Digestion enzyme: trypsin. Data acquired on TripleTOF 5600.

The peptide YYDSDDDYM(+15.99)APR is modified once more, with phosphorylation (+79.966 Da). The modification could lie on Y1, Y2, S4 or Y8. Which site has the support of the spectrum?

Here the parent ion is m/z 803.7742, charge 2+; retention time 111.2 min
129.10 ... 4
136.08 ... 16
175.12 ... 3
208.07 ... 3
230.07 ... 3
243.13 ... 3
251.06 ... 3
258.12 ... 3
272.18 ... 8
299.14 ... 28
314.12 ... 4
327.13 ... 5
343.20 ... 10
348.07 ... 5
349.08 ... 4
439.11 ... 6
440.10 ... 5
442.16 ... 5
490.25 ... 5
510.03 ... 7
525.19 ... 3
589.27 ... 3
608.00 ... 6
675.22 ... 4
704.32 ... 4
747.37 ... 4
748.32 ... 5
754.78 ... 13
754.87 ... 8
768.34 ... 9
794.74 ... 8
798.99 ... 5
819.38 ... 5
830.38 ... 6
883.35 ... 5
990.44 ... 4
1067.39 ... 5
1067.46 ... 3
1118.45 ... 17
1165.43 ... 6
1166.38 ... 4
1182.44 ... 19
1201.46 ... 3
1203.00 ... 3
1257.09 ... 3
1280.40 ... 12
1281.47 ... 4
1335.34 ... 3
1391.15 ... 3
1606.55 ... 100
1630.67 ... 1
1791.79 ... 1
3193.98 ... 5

The modification must be on S4, not on Y2, to fit b2 at 327.13, b3 at 442.16 and y10 at 1280.40. Ion(s) b2 at 327.13, b3 at 442.16 and y10 at 1280.40: match for S4, no match for Y1. The evidence from y6 at 768.34 and y7 at 883.35 fits S4 and not Y8. S4 bears the modification, and the peptide is YYDS(+79.97)DDDYM(+15.99)APR.

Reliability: firm
Explained peaks: imm Y = 136.08 | y1 = 175.12 | y2 = 272.18 | a2 = 299.14 | b2 = 327.13 | y3 = 343.20 | b3 = 442.16 | y4 = 490.25 | precursor-H3PO4 2+ = 754.78 | y6 = 768.34 | y7 = 883.35 | y9-H3PO4 = 1067.39 | b9-H3PO4 = 1166.38 | y10-H3PO4 = 1182.44 | y10 = 1280.40 | b10 = 1335.34